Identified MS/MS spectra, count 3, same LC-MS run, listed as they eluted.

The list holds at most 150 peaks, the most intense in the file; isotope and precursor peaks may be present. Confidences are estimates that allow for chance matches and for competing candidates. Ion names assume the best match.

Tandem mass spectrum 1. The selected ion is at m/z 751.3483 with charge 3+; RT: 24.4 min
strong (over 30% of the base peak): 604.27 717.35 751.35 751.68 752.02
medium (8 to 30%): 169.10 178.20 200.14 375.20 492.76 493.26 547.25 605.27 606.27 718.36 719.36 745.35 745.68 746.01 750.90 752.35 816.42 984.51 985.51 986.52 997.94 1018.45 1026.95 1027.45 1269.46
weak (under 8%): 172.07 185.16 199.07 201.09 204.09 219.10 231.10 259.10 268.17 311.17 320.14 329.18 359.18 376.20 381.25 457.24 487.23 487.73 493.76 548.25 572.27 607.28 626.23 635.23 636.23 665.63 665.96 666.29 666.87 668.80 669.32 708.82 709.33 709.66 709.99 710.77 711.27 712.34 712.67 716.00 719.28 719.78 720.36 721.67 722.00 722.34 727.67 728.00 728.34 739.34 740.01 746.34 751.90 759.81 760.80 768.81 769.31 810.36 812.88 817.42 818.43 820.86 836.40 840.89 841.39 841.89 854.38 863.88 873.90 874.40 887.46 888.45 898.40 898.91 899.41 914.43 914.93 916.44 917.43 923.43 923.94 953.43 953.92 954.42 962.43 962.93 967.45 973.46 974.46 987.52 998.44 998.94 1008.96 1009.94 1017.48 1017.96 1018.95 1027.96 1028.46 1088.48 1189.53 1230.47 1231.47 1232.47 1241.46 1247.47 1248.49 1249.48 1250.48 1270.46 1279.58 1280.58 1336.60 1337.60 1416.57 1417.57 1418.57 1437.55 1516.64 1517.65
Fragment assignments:
- b2, 200.14
- y2-H2O, 201.09
- y2, 219.10
- b3-H2O, 311.17
- y3, 320.14
- b3, 329.18
- b4, 457.24
- y9²⁺, 487.23
- y9²⁺ M+1, 487.73
- b5, 572.27
- y12²⁺, 668.80
- b13²⁺, 708.82
- b13²⁺ M+1, 709.33
- y20³⁺, 727.67
- y20³⁺ M+1, 728.00
- y20³⁺ M+2, 728.34
- p-H2O³⁺, 745.35
- p-H2O³⁺ M+1, 745.68
- p-H2O³⁺ M+2, 746.01
- p-H2O³⁺ M+3, 746.34
- p³⁺, 751.35
- p³⁺ M+1, 751.68
- p³⁺ M+2, 752.02
- p³⁺ M+3, 752.35
- y8, 836.40
- y16²⁺, 840.89
- y16²⁺ M+1, 841.39
- y16²⁺ M+2, 841.89
- b16²⁺, 873.90
- b16²⁺ M+1, 874.40
- y17²⁺, 898.40
- y17²⁺ M+1, 898.91
- y17²⁺ M+2, 899.41
- b17-H2O²⁺, 914.43
- b17-H2O²⁺ M+1, 914.93
- b9, 916.44
- b9 M+1, 917.43
- b17²⁺, 923.43
- b17²⁺ M+1, 923.94
- y18-H2O²⁺, 953.43
- y18-NH3²⁺, 953.92
- y18-NH3²⁺ M+1, 954.42
- y18²⁺, 962.43
- y18²⁺ M+1, 962.93
- y9, 973.46
- y9 M+1, 974.46
- b19-NH3²⁺, 1008.96
- b19²⁺, 1017.48
- y19-H2O²⁺, 1017.96
- y19-H2O²⁺ M+1, 1018.45
- y19-H2O²⁺ M+2, 1018.95
- y19²⁺, 1026.95
- y19²⁺ M+1, 1027.45
- y19²⁺ M+2, 1027.96
- y19²⁺ M+3, 1028.46
- y10, 1088.48
- y11, 1189.53
- b12, 1279.58
- b12 M+1, 1280.58
- y12, 1336.60
- y12 M+1, 1337.60
Putative IDs:
#1 AKEQDGTSVFTDHSDKVSTEA, probability 0.99
Molecular formula: C93H146N26O39; Calculated mass: 2251.0240 Da; Observed mass: 2251.023 Da

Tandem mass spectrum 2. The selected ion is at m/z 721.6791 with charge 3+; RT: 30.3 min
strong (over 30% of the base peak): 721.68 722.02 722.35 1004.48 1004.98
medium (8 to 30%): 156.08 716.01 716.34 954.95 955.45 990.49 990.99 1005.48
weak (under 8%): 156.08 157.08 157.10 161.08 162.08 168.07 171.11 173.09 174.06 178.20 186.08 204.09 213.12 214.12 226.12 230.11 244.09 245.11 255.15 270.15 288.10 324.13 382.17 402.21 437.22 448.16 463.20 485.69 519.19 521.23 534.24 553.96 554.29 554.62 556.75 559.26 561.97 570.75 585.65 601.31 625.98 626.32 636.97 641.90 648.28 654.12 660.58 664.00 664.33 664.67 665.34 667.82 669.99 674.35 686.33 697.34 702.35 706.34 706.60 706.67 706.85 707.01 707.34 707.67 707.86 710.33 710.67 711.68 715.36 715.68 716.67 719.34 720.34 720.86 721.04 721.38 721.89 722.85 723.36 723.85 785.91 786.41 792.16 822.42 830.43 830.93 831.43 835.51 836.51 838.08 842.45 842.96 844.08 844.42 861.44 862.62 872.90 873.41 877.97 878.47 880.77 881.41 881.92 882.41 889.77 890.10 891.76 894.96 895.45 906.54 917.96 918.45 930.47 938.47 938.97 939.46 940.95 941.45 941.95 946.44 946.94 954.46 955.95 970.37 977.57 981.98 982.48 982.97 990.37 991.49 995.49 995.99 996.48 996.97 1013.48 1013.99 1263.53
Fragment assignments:
- y1, 156.08
- y1 M+1, 157.08
- int. GL, 171.11
- b1, 174.06
- y2, 255.15
- b2, 288.10
- y3, 402.21
- y16³⁺, 625.98
- y16³⁺ M+1, 626.32
- y17³⁺, 664.00
- y17³⁺ M+1, 664.33
- y17³⁺ M+2, 664.67
- p-H2O³⁺, 715.68
- p-NH3³⁺, 716.01
- p-NH3³⁺ M+1, 716.34
- p-NH3³⁺ M+2, 716.67
- y6, 719.34
- y6 M+1, 720.34
- p³⁺, 721.68
- p³⁺ M+1, 722.02
- p³⁺ M+2, 722.35
- y14²⁺, 830.43
- y14²⁺ M+1, 830.93
- y14²⁺ M+2, 831.43
- b15-NH3²⁺, 872.90
- b15-NH3²⁺ M+1, 873.41
- b15²⁺, 881.41
- b15²⁺ M+1, 881.92
- b15²⁺ M+2, 882.41
- y15²⁺, 894.96
- y15²⁺ M+1, 895.45
- y16²⁺, 938.47
- y16²⁺ M+1, 938.97
- y16²⁺ M+2, 939.46
- b16-NH3²⁺, 946.44
- b16-NH3²⁺ M+1, 946.94
- b16²⁺, 954.95
- b16²⁺ M+1, 955.45
- b16²⁺ M+2, 955.95
- y17²⁺, 995.49
- y17²⁺ M+1, 995.99
- y17²⁺ M+2, 996.48
- b17²⁺, 1004.48
- b17²⁺ M+1, 1004.98
- b17²⁺ M+2, 1005.48
Putative IDs:
#1 (+42.01)-MNSEGLQKRSRDTSEFVH, probability 0.90
Molecular formula: C89H143N29O32S; Calculated mass: 2162.0175 Da; Observed mass: 2162.015 Da

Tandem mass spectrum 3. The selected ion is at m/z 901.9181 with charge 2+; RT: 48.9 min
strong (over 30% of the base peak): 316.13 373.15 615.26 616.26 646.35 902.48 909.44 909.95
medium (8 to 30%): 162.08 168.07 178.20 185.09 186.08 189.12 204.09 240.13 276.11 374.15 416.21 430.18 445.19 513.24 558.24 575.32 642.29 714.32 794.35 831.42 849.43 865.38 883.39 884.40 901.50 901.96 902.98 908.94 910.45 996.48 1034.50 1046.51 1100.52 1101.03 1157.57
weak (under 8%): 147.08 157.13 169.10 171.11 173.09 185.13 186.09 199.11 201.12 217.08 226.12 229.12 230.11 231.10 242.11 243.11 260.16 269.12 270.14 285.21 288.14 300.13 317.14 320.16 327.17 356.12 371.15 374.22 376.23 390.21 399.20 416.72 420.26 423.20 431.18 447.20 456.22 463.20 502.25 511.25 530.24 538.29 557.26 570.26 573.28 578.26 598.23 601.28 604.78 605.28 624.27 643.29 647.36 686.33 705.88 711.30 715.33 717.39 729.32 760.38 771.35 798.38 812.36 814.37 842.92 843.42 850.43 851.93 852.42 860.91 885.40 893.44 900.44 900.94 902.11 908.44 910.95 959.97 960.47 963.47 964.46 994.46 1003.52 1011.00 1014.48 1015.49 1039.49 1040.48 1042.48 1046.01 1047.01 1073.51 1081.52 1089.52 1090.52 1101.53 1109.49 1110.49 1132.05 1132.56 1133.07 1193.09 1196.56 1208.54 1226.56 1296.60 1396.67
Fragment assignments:
- y2-H2O, 171.11
- b2, 185.09
- y2, 189.12
- int. GGQ, 243.11
- y3, 260.16
- a3, 288.14
- int. GGQG, 300.13
- b3, 316.13
- b3 M+1, 317.14
- b4, 373.15
- int. MGGQ, 374.15
- b5, 430.18
- b5 M+1, 431.18
- a6, 530.24
- b6, 558.24
- b7-NH3, 598.23
- b7, 615.26
- b7 M+1, 616.26
- a8, 686.33
- b8, 714.32
- b8 M+1, 715.33
- b9, 771.35
- y9-H2O, 843.42
- y12-H2O, 1014.48
- y12-H2O M+1, 1015.49
- y13, 1089.52
- y13 M+1, 1090.52
- b15-H2O, 1208.54
- b15, 1226.56
Putative IDs:
#1 (+42.01)-AAMGGQGVGGGGGQVESTALG, probability 0.99
Molecular formula: C72H119N23O29S; Calculated mass: 1801.8265 Da; Observed mass: 1801.822 Da

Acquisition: The sample derives from Physcomitrium patens. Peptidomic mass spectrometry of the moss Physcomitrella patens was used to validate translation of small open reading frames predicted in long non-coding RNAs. Recorded for this sample: material: gametophore; extract: endogenous peptides. The peptides were measured without protease digestion. Measured on Q Exactive HF (HCD).